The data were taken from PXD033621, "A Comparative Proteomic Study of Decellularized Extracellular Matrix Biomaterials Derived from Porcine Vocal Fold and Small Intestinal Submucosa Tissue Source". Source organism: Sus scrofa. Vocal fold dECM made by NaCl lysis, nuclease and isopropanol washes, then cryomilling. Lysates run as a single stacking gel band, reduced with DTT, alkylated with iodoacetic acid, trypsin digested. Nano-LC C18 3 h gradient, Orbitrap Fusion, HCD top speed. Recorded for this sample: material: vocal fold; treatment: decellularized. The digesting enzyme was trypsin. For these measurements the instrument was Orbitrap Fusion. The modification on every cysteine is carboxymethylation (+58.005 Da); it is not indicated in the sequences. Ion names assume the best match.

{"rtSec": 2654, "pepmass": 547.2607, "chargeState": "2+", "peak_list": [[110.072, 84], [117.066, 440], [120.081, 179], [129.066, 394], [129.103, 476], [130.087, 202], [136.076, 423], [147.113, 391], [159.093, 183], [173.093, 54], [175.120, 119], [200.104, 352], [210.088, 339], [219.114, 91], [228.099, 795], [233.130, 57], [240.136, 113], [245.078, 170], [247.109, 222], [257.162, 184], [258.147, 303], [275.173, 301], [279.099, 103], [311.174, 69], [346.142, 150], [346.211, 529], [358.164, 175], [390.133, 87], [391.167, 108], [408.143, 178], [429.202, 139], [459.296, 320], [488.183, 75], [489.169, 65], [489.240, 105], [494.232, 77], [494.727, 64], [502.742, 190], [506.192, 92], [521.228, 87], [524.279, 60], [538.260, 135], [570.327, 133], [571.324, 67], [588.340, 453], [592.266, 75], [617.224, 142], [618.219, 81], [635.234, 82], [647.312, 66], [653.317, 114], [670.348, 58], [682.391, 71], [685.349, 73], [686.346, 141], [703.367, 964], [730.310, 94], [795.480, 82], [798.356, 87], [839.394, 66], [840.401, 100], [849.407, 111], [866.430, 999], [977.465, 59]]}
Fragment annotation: y1-H2O 129.103, y1-NH3 130.087, imm(Y) 136.076, y1 147.113, a2 200.104, b2-H2O 210.088, b2 228.099, int(DE) 245.078, y2-H2O 257.162, y2-NH3 258.147, y2 275.173, int(YD) 279.099, y3 346.211, int(DEL) 358.164, int(YDE-H2O) 390.133, b3 391.167, int(YDE) 408.143, int(DELA) 429.202, y4 459.296, b4-H2O 488.183, b4-NH3 489.169, y8-NH3^2 489.240, b4 506.192, int(YDEL) 521.228, parent-H2O^2 538.260, y5-H2O 570.327, y5 588.340, b5-H2O 617.224, b5 635.234, y6-H2O 685.349, y6-NH3 686.346, y6 703.367, b6-H2O 730.310, y7-NH3 849.407, y7 866.430, y8-NH3 977.465
Proposed peptide: (fo)-AQYDELAQK
Confidence in the match: good, 90%
Alternatives: none in contention
Mods: formylation on the N-terminus | Calculated monoisotopic mass: 1092.5088 Da | Share of listed intensity explained: 73% | Backbone bonds with an ion: 7 of 8 | Protein match: Keratin 18 (KRT18, A0A5G2RBD3) | Position in protein: 253-261 | Protein's organism: Sus scrofa | Precursor neutral mass: 1092.507 Da